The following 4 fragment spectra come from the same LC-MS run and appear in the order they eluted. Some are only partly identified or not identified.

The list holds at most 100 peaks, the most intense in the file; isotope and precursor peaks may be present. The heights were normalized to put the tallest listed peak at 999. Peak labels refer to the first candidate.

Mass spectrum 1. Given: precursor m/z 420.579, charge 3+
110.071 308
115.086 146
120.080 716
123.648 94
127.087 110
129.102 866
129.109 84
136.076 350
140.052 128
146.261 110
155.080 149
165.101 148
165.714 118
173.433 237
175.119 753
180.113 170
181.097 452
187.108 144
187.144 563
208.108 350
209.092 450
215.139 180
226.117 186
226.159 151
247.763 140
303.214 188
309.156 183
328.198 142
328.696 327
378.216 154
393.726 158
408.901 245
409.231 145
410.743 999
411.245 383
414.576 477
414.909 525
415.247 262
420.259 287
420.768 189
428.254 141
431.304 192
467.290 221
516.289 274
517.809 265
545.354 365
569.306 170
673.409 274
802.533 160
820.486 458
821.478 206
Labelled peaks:
410.743: y6++
175.119: y1
120.080: F immonium
187.144: int(TI-CO)
414.909: parent-NH3+++
414.576: parent-H2O+++
820.486: y6
209.092: b2-NH3
411.245: y6++ 13C
545.354: y4
208.108: b2-H2O
328.696: y5-NH3++
673.409: y5
517.809: y8++
415.247: parent-NH3+++ 13C
467.290: y7++
431.304: y3
303.214: y2
226.117: b2
309.156: b3-H2O
215.139: int(TI)
569.306: b5-H2O
Peptide: QPTIFQNKKR [99%]
Formula: C56H94N18O15
Theoretical neutral mass: 1258.7146 Da
Bonds covered: 8 of 9

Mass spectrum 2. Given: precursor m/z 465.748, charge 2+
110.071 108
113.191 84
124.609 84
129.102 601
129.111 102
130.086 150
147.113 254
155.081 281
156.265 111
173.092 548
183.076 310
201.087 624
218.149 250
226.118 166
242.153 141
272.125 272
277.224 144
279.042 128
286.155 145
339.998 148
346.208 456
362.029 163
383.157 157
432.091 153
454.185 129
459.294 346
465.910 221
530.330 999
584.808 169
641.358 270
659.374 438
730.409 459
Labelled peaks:
530.330: y6
201.087: b2
129.102: y1-H2O
173.092: a2
730.409: y8
346.208: y4
659.374: y7
459.294: y5
183.076: b2-H2O
272.125: b3
641.358: y7-H2O
147.113: y1
218.149: y2
383.157: b4-H2O
130.086: y1-NH3
Peptide: EAAEALGAAK [99%]
Formula: C39H67N11O15
Theoretical neutral mass: 929.4818 Da
Bonds covered: 7 of 9

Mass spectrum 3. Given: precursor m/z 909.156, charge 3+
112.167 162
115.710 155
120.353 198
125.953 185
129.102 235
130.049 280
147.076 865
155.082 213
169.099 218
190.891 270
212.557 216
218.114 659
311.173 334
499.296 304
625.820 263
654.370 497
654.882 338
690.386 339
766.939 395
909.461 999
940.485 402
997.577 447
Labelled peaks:
147.076: y1
218.114: y2
654.370: b16++
997.577: b12
311.173: int(AAAP)
499.296: b12++
130.049: y1-NH3
169.099: int(AP)
Peptide: KTKAAAAAAAAAPAAAATAPTTAATTAATAAQ [60%] / something else [40%]

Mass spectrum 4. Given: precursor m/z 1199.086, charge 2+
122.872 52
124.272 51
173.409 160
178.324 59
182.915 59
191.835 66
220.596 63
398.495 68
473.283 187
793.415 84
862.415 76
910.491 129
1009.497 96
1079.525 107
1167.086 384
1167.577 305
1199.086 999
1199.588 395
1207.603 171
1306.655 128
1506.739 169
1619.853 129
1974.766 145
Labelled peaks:
1199.086: parent++
1199.588: parent++ 13C
1167.086: parent-CH4SO++
473.283: y4
1207.603: y10
1506.739: y13
1619.853: y14
910.491: y16++
1306.655: y11
1079.525: y9
862.415: y7-H2O
Peptide: SLDM(ox)DSIIAEVKAQYEDIANR [90%]
Formula: C101H165N27O38S
Theoretical neutral mass: 2396.1530 Da
Bonds covered: 7 of 20

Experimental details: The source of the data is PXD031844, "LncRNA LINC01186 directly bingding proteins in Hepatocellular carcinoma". The specimen is from Homo sapiens. RNA pulldown from HepG2 lysate with biotinylated LINC01186 or EGFP RNA; SDS-PAGE, Coomassie staining, in-gel trypsin digestion, ZipTip C18 cleanup; LC-MS/MS on Orbitrap Fusion; Proteome Discoverer 2.1 search. Experimental condition: strain: HepG2; material: cell lysate; extract: RNA pulldown, in-gel tryptic digest. Proteins were cut into peptides with trypsin. Instrument used: Orbitrap Fusion. Fragmentation used: HCD.